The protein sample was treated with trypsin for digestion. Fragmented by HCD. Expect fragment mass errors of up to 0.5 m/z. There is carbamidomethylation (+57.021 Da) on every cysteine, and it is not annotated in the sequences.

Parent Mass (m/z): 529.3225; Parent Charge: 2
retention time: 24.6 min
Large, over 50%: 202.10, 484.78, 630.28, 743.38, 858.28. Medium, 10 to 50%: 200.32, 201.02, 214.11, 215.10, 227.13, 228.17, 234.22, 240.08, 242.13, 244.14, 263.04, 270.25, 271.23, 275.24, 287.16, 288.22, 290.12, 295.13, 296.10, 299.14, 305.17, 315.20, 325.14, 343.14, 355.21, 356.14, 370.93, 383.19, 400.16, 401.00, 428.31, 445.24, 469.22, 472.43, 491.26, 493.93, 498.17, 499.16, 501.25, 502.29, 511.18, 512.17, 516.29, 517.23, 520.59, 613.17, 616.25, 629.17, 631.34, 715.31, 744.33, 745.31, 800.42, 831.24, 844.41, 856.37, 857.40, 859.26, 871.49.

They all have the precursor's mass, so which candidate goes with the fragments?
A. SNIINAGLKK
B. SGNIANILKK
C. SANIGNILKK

Option A: SNIINAGLKK. Number of matched b and y ions: 10 for A, 3 for B and 2 for C.

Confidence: 0.99
Annotation: 202.10 = b2 | 275.24 = y2 | 287.16 = a3 | 315.20 = b3 | 400.16 = a4 | 428.31 = b4 or y4-NH3 | 445.24 = y4 | 516.29 = y5 | 520.59 = prec-H2O^2+ | 630.28 = y6 | 631.34 = y6 iso1 | 743.38 = y7 | 744.33 = y7 iso1 | 856.37 = y8